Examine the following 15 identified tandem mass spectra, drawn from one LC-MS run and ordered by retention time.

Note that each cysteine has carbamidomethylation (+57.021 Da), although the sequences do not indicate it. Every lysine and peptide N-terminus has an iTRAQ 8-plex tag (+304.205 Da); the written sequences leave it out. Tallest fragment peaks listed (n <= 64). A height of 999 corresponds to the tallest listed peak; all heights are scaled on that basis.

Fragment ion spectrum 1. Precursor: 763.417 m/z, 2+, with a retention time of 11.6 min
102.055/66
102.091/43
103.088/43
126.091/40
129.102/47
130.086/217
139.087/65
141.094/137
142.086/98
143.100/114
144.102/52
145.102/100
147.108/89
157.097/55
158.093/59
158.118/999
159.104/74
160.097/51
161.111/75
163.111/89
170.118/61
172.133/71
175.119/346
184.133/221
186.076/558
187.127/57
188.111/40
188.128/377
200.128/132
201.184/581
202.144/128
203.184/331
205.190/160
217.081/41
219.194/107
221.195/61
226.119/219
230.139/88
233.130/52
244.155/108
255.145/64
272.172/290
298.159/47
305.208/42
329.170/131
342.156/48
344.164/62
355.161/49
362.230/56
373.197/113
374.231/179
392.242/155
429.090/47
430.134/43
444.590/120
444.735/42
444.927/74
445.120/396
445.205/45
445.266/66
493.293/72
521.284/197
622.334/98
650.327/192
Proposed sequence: SEEAPQEK, high, 90%
Matched peaks: 102.055 -> E immonium | 305.208 -> cleaved tag | 392.242 -> b1 | 493.293 -> a2 | 521.284 -> b2 | 622.334 -> a3 | 650.327 -> b3

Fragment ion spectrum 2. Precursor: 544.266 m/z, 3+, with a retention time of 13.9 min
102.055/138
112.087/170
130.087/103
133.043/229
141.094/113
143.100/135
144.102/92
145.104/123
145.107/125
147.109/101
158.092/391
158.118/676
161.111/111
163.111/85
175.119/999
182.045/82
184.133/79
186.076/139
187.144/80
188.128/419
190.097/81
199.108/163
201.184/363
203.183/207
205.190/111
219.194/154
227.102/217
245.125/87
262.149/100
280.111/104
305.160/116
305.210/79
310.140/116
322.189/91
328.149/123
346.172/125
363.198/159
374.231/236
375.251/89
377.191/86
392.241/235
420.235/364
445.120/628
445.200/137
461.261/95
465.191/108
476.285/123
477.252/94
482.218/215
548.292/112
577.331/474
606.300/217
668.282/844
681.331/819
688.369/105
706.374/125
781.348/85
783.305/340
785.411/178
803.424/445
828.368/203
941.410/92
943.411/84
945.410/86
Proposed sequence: SSSDM(+15.99)PETITSR, very high, 99%
Matched peaks: 102.055 -> E immonium | 112.087 -> R-NH3 immonium | 158.092 -> y1-NH3 | 175.119 -> y1 | 245.125 -> y2-NH3 | 262.149 -> y2 | 305.210 -> cleaved tag | 310.140 -> int PET-H2O | 328.149 -> int PET | 346.172 -> y3-NH3 | 363.198 -> y3 | 392.241 -> b1 | 461.261 -> b2-H2O | 476.285 -> y4 | 548.292 -> b3-H2O | 577.331 -> y5 | 681.331 -> b4 | 688.369 -> y6-H2O | 706.374 -> y6 | 785.411 -> y7-H2O | 803.424 -> y7 | 828.368 -> b5

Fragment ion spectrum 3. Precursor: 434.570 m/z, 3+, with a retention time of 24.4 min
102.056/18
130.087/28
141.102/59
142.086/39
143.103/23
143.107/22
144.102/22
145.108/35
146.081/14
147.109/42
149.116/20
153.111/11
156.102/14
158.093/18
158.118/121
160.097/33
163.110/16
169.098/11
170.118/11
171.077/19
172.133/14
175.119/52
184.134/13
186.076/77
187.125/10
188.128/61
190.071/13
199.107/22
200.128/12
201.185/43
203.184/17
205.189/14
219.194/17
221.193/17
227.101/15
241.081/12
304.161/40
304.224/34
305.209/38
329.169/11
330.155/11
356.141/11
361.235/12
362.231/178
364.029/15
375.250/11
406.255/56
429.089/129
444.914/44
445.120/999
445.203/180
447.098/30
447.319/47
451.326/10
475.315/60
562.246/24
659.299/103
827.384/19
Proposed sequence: GIPAPEEER, very high, 99%
Matched peaks: 102.056 -> E immonium | 158.093 -> y1-NH3 | 175.119 -> y1 | 304.161 -> y2 | 305.209 -> cleaved tag | 330.155 -> y5 2+ | 362.231 -> b1 | 447.319 -> a2 | 475.315 -> b2 | 562.246 -> y4 | 659.299 -> y5 | 827.384 -> y7

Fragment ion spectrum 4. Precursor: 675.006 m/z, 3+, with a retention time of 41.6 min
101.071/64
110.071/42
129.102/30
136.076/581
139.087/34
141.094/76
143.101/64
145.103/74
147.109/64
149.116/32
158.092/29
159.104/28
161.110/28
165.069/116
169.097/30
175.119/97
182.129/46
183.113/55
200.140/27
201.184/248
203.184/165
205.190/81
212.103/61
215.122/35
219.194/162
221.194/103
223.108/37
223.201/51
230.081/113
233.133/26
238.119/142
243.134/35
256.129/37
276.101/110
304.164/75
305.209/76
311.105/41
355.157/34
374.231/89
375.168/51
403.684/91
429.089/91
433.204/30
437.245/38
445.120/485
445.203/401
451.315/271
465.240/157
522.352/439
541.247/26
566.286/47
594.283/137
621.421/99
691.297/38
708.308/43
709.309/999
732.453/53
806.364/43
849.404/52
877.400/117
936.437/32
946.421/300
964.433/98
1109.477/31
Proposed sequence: CEDPASYM(+15.99)QVAK, very high, 99%
Matched peaks: 101.071 -> Q immonium | 136.076 -> Y immonium | 169.097 -> int PA | 238.119 -> int PAS-H2O | 256.129 -> int PAS | 276.101 -> int M(+15.99)Q | 305.209 -> cleaved tag | 311.105 -> int YM(+15.99) | 375.168 -> int M(+15.99)QV | 437.245 -> a1 | 451.315 -> y1 | 465.240 -> b1 | 522.352 -> y2 | 566.286 -> a2 | 594.283 -> b2 | 621.421 -> y3 | 691.297 -> b3-H2O | 709.309 -> b3 | 732.453 -> y4-NH3 | 806.364 -> b4 | 849.404 -> a5 | 877.400 -> b5 | 936.437 -> a6 | 946.421 -> b6-H2O | 964.433 -> b6 | 1109.477 -> b7-H2O

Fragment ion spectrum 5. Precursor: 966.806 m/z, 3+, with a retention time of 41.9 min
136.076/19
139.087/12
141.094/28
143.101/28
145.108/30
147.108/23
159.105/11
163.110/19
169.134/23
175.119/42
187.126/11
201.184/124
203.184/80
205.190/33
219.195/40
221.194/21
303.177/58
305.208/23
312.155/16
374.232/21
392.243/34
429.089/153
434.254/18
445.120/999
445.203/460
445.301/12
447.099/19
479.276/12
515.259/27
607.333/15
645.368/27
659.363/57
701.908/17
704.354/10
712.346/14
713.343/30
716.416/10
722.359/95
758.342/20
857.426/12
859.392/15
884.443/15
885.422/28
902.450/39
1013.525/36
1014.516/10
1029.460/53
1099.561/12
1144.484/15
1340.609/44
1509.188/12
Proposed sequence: SSQDYKIPVDSM(+15.99)TNEM(+15.99)EQR, high, 90%
Matched peaks: 136.076 -> Y immonium | 175.119 -> y1 | 303.177 -> y2 | 305.208 -> cleaved tag | 392.243 -> b1 | 479.276 -> b2 | 515.259 -> y4-CH4SO | 607.333 -> b3 | 659.363 -> b6 2+ | 704.354 -> b4-H2O | 722.359 -> b4 | 758.342 -> y6-CH4SO | 857.426 -> a5 | 859.392 -> y7-CH4SO | 885.422 -> b5

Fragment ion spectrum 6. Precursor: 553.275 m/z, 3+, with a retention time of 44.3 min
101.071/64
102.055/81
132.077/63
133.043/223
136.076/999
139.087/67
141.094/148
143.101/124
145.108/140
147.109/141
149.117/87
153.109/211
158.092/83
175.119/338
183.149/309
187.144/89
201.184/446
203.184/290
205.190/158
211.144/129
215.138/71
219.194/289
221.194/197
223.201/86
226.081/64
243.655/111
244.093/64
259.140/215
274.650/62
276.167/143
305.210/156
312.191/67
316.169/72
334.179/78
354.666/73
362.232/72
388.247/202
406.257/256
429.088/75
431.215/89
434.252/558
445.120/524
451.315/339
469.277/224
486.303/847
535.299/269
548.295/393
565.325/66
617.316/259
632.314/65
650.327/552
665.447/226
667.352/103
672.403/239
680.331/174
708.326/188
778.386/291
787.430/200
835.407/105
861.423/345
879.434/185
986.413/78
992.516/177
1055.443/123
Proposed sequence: ENCYDSVPITR, very high, 99%
Matched peaks: 102.055 -> E immonium | 133.043 -> C(cam) immonium | 136.076 -> Y immonium | 158.092 -> y1-NH3 | 175.119 -> y1 | 243.655 -> y4 2+ | 259.140 -> y2-NH3 | 276.167 -> y2 | 305.210 -> cleaved tag | 312.191 -> int PIT | 406.257 -> a1 | 434.252 -> b1 | 469.277 -> y4-NH3 | 486.303 -> y4 | 548.295 -> b2 | 672.403 -> y6 | 680.331 -> a3 | 708.326 -> b3 | 787.430 -> y7 | 986.413 -> b5 | 1055.443 -> b6-H2O

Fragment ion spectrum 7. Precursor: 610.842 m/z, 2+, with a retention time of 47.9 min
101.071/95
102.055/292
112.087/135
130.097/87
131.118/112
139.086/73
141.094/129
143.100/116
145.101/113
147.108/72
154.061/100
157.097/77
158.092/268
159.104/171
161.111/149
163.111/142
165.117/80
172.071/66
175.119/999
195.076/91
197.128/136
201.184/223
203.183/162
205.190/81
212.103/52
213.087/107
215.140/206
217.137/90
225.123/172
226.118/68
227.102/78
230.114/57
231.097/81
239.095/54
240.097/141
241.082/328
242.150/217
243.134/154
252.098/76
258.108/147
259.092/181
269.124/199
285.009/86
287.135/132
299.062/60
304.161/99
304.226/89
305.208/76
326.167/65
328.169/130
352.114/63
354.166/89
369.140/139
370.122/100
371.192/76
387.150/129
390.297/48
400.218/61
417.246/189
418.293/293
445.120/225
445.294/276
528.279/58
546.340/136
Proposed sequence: LQEELER, high, 90%
Matched peaks: 101.071 -> Q immonium | 102.055 -> E immonium | 112.087 -> R-NH3 immonium | 158.092 -> y1-NH3 | 175.119 -> y1 | 287.135 -> y2-NH3 | 304.161 -> y2 | 305.208 -> cleaved tag | 369.140 -> int QEE-H2O | 387.150 -> int QEE | 390.297 -> a1 | 400.218 -> y3-NH3 | 417.246 -> y3 | 418.293 -> b1 | 528.279 -> y4-H2O

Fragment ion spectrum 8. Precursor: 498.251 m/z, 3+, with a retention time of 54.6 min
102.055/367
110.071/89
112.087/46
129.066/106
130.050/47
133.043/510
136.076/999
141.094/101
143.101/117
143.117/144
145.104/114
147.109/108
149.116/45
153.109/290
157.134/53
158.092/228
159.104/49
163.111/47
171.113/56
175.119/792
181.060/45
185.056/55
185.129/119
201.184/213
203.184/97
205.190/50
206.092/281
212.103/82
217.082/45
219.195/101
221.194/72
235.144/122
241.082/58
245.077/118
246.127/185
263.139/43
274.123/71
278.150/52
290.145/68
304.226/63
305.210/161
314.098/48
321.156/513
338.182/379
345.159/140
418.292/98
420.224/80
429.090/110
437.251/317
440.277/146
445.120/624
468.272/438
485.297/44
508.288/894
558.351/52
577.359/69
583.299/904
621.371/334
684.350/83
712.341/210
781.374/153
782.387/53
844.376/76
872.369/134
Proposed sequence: YDECLAVYR, very high, 99%
Matched peaks: 102.055 -> E immonium | 112.087 -> R-NH3 immonium | 133.043 -> C(cam) immonium | 136.076 -> Y immonium | 143.117 -> int AV-CO | 157.134 -> int LA-CO | 158.092 -> y1-NH3 | 171.113 -> int AV | 175.119 -> y1 | 185.129 -> int LA | 217.082 -> int DE-CO | 235.144 -> int VY-CO | 245.077 -> int DE | 246.127 -> int CL-CO | 263.139 -> int VY | 274.123 -> int CL | 305.210 -> cleaved tag | 321.156 -> y2-NH3 | 338.182 -> y2 | 345.159 -> int CLA | 420.224 -> y3-NH3 | 437.251 -> y3 | 440.277 -> a1 | 468.272 -> b1 | 508.288 -> y4 | 583.299 -> b2 | 621.371 -> y5 | 684.350 -> a3 | 712.341 -> b3 | 844.376 -> a4 | 872.369 -> b4

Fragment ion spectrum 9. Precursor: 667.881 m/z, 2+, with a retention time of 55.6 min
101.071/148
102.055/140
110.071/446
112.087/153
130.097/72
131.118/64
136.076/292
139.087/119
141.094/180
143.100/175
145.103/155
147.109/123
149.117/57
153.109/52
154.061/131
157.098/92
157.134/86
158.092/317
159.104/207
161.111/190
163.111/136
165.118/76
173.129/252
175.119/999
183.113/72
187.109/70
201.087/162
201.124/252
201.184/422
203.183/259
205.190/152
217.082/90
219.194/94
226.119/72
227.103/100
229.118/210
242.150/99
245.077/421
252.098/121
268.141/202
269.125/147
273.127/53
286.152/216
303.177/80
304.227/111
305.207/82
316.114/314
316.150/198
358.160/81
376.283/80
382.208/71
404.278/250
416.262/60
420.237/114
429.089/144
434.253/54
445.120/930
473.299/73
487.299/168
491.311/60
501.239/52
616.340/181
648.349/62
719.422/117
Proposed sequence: VSLDEALQR, very high, 99%
Matched peaks: 101.071 -> Q immonium | 102.055 -> E immonium | 112.087 -> R-NH3 immonium | 158.092 -> y1-NH3 | 175.119 -> y1 | 286.152 -> y2-NH3 | 303.177 -> y2 | 305.207 -> cleaved tag | 316.114 -> int DEA | 316.150 -> int SLD | 358.160 -> int LDE | 376.283 -> a1 | 404.278 -> b1 | 416.262 -> y3 | 473.299 -> b2-H2O | 487.299 -> y4 | 491.311 -> b2 | 616.340 -> y5 | 719.422 -> b4

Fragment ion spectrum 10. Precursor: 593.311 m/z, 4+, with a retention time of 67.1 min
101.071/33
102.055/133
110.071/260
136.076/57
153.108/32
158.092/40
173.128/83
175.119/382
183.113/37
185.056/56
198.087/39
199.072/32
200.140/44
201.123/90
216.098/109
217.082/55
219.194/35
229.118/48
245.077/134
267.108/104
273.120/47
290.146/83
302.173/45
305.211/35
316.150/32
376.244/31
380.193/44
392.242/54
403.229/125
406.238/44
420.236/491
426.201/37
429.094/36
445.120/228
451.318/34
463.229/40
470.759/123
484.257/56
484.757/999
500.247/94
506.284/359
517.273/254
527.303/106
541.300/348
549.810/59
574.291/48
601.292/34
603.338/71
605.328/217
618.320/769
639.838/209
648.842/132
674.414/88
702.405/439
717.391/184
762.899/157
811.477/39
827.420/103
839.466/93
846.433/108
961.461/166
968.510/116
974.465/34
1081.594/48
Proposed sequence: SNPVHEIQSLDEVTNLDR, very high, 99%
Matched peaks: 101.071 -> Q immonium | 102.055 -> E immonium | 110.071 -> H immonium | 158.092 -> y1-NH3 | 173.128 -> int SL-CO | 175.119 -> y1 | 183.113 -> int SL-H2O | 198.087 -> int QS-H2O | 201.123 -> int SL | 216.098 -> int QS | 217.082 -> int DE-CO | 229.118 -> int LD | 245.077 -> int DE | 267.108 -> int HE | 273.120 -> y2-NH3 | 290.146 -> y2 | 305.211 -> cleaved tag | 316.150 -> int SLD | 380.193 -> int HEI | 392.242 -> b1 | 403.229 -> y3 | 420.236 -> b5 2+ | 463.229 -> int PVHE | 484.757 -> b6 2+ | 500.247 -> y4-NH3 | 506.284 -> b2 | 517.273 -> y4 | 541.300 -> b7 2+ | 601.292 -> y5-NH3 | 603.338 -> b3 | 605.328 -> b8 2+ | 618.320 -> y5 | 639.838 -> b9-H2O 2+ | 648.842 -> b9 2+ | 674.414 -> a4 | 702.405 -> b4 | 717.391 -> y6 | 762.899 -> b11 2+ | 811.477 -> a5 | 827.420 -> b12 2+ | 839.466 -> b5 | 846.433 -> y7 | 961.461 -> y8 | 968.510 -> b6 | 1081.594 -> b7

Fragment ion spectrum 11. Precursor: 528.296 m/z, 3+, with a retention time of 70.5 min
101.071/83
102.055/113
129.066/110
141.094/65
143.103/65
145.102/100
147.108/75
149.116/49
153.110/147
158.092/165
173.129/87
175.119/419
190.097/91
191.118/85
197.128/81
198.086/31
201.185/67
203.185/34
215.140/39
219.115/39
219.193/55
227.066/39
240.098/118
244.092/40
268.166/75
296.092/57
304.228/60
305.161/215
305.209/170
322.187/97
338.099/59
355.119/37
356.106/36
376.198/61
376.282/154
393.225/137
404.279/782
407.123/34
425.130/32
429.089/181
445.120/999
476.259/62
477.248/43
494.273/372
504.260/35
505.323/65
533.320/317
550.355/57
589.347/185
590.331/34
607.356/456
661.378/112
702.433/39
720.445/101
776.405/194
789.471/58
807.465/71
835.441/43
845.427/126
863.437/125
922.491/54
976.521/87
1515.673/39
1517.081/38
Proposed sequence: VEQDSLLTAFR, very high, 99%
Matched peaks: 101.071 -> Q immonium | 102.055 -> E immonium | 158.092 -> y1-NH3 | 175.119 -> y1 | 191.118 -> int AF-CO | 197.128 -> int LT-H2O | 215.140 -> int LT | 219.115 -> int AF | 244.092 -> int QD | 305.161 -> y2-NH3 | 305.209 -> cleaved tag | 322.187 -> y2 | 376.198 -> y3-NH3 | 376.282 -> a1 | 393.225 -> y3 | 404.279 -> b1 | 476.259 -> y4-H2O | 477.248 -> y4-NH3 | 494.273 -> y4 | 505.323 -> a2 | 533.320 -> b2 | 589.347 -> y5-H2O | 590.331 -> y5-NH3 | 607.356 -> y5 | 661.378 -> b3 | 702.433 -> y6-H2O | 720.445 -> y6 | 776.405 -> b4 | 789.471 -> y7-H2O | 807.465 -> y7 | 835.441 -> a5 | 845.427 -> b5-H2O | 863.437 -> b5 | 922.491 -> y8 | 976.521 -> b6

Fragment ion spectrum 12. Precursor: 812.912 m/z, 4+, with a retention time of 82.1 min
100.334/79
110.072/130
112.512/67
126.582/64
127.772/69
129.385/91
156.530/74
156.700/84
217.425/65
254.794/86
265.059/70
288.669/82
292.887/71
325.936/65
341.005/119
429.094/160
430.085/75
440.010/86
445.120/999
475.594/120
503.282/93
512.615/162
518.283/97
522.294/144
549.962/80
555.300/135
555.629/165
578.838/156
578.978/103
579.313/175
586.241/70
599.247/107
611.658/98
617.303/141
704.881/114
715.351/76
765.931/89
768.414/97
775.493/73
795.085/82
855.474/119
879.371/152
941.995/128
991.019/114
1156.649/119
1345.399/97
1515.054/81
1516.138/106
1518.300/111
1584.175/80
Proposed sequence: RDPQELLHNQQAFVIEFFDEDTPR, high, 90%
Matched peaks: 110.072 -> H immonium | 288.669 -> b2 2+ | 512.615 -> b10 3+ | 522.294 -> b6 2+ | 555.300 -> b11 3+ | 555.629 -> b11 3+ isotope | 578.838 -> b7 2+ | 578.978 -> b12 3+ | 579.313 -> b12 3+ isotope | 617.303 -> y5 | 768.414 -> b10 2+ | 879.371 -> y7 | 991.019 -> b14 2+ | 1156.649 -> b7

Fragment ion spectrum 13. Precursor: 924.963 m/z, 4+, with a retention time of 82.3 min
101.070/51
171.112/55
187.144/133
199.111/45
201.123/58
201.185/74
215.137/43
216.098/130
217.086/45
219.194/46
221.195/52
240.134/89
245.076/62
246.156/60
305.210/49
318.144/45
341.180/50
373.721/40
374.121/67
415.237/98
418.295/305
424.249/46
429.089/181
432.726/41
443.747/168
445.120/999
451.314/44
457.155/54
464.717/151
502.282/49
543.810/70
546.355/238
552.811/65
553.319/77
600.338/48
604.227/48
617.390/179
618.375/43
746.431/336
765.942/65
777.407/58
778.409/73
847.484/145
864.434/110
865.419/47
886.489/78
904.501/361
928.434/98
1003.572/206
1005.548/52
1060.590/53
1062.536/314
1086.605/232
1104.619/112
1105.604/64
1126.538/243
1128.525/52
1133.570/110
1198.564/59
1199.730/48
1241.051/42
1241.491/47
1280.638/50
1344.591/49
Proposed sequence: LQAETGVTISQVDEETFSIFAPTPTAM(+15.99)HEAR, high, 90%
Matched peaks: 101.070 -> Q immonium | 246.156 -> y2 | 305.210 -> cleaved tag | 374.121 -> int DEE | 418.295 -> b1 | 432.726 -> y8-CH4SO 2+ | 464.717 -> y8 2+ | 546.355 -> b2 | 617.390 -> b3 | 746.431 -> b4 | 847.484 -> b5 | 864.434 -> y8-CH4SO | 886.489 -> b6-H2O | 904.501 -> b6 | 928.434 -> y8 | 1003.572 -> b7 | 1062.536 -> y10-CH4SO | 1086.605 -> b8-H2O | 1104.619 -> b8 | 1105.604 -> b8 isotope | 1126.538 -> y10 | 1133.570 -> y11-CH4SO | 1280.638 -> y12-CH4SO

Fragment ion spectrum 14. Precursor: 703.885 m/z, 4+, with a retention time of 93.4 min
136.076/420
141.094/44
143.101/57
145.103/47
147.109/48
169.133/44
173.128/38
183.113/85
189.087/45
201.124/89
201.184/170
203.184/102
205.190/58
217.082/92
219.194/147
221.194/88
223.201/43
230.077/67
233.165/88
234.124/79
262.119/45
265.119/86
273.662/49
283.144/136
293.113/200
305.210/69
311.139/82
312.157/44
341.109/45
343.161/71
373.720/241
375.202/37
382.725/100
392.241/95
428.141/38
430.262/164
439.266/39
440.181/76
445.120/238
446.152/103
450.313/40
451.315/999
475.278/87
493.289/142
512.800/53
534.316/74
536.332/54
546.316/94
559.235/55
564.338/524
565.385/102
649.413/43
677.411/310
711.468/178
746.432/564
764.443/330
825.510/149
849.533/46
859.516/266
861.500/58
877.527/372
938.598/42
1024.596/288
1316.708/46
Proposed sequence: STAISLFYELSENDLNFIK, very high, 99%
Matched peaks: 136.076 -> Y immonium | 173.128 -> int IS-CO | 183.113 -> int IS-H2O | 189.087 -> int SE-CO | 201.124 -> int IS | 217.082 -> int SE | 230.077 -> int ND | 234.124 -> int NF-CO | 262.119 -> int NF | 265.119 -> int YE-CO | 283.144 -> int FY-CO | 293.113 -> int YE | 305.210 -> cleaved tag | 311.139 -> int FY | 343.161 -> int NDL | 375.202 -> int LNF | 392.241 -> b1 | 440.181 -> int FYE | 446.152 -> int SEND | 451.315 -> y1 | 475.278 -> b2-H2O | 493.289 -> b2 | 536.332 -> a3 | 546.316 -> b3-H2O | 649.413 -> a4 | 677.411 -> b4 | 711.468 -> y3 | 746.432 -> b5-H2O | 764.443 -> b5 | 825.510 -> y4 | 849.533 -> a6 | 859.516 -> b6-H2O | 877.527 -> b6 | 938.598 -> y5 | 1024.596 -> b7 | 1316.708 -> b9

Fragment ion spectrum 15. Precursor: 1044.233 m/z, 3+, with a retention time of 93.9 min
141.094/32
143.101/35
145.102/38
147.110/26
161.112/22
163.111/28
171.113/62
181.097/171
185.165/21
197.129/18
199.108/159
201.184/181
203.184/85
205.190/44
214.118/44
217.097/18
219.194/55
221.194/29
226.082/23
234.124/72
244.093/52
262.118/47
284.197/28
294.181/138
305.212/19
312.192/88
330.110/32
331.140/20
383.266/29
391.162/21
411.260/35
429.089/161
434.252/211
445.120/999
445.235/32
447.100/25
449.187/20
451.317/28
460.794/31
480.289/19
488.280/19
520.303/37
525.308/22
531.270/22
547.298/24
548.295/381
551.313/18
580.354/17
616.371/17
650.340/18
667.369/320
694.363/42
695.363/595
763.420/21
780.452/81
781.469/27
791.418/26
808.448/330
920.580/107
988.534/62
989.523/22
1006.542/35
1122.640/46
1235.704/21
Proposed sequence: ENFIPTIVNFSAEEISDAIREK, high, 90%
Matched peaks: 171.113 -> int PT-CO | 181.097 -> int PT-H2O | 199.108 -> int PT | 214.118 -> int VN | 234.124 -> int NF-CO | 262.118 -> int NF | 294.181 -> int IPT-H2O | 305.212 -> cleaved tag | 312.192 -> int IPT | 411.260 -> int PTIV | 434.252 -> b1 | 451.317 -> y1 | 460.794 -> y5 2+ | 520.303 -> a2 | 525.308 -> int PTIVN | 531.270 -> b2-NH3 | 548.295 -> b2 | 580.354 -> y2 | 667.369 -> a3 | 695.363 -> b3 | 780.452 -> a4 | 781.469 -> a4 isotope | 791.418 -> b4-NH3 | 808.448 -> b4 | 920.580 -> y5 | 988.534 -> b6-H2O | 989.523 -> b6-NH3 | 1006.542 -> b6 | 1122.640 -> y7

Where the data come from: The biological material was derived from Rattus rattus. The proteins underwent trypsin digestion. Instrument: LTQ Orbitrap Velos; fragmentation: HCD.